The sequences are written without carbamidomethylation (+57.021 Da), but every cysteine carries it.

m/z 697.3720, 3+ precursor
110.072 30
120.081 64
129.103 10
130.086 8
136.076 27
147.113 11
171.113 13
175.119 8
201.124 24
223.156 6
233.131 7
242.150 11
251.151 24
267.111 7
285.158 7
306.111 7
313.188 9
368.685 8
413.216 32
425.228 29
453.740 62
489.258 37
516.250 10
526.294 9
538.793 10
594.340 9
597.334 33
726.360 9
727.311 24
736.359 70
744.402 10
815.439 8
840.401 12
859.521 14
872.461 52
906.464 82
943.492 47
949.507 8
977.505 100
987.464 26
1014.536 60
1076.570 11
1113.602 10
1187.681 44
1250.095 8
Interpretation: HLEELGGLGAVAAGAFALHEK
ID confidence: 99%
PTMs: none
Elemental formula: C94H148N26O28
Theoretical neutral mass: 2089.0956 Da
Bond coverage: 14 of 20
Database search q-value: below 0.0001
Source protein: ASR4 (Asr4, Q2QJT5)
Species: Solanum lycopersicum
Precursor neutral mass: 2089.094 Da
Stretches of unproven order: H1-L2, E3-G7, H19-E20
Identified fragments: {"147.113": "y_1", "413.216": "y_3", "526.294": "y_4", "597.334": "y_5", "744.402": "y_6", "815.439": "y_7", "872.461": "y_8", "943.492": "y_9", "1014.536": "y_10", "1113.602": "y_11", "251.151": "b_2", "736.359": "b_7", "368.685": "b_7^2", "425.228": "b_8^2", "906.464": "b_9", "453.740": "b_9^2", "977.505": "b_10", "489.258": "b_10^2", "1076.570": "b_11", "538.793": "b_11^2", "129.103": "y_1-H2O", "130.086": "y_1-NH3", "223.156": "a_2", "949.507": "a_10", "171.113": "int(LG)", "242.150": "int(LGA)", "267.111": "int(HE)", "285.158": "int(GGLG)", "313.188": "int(AVAA)", "110.072": "H immonium", "120.081": "F immonium"}

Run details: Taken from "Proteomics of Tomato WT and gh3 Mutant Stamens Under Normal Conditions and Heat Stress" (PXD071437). Species of origin: Solanum lycopersicum. Experimental condition: strain: Micro-Tom; material: stamens from 10 mm floral buds. Protease: trypsin. Instrument of acquisition: Q Exactive.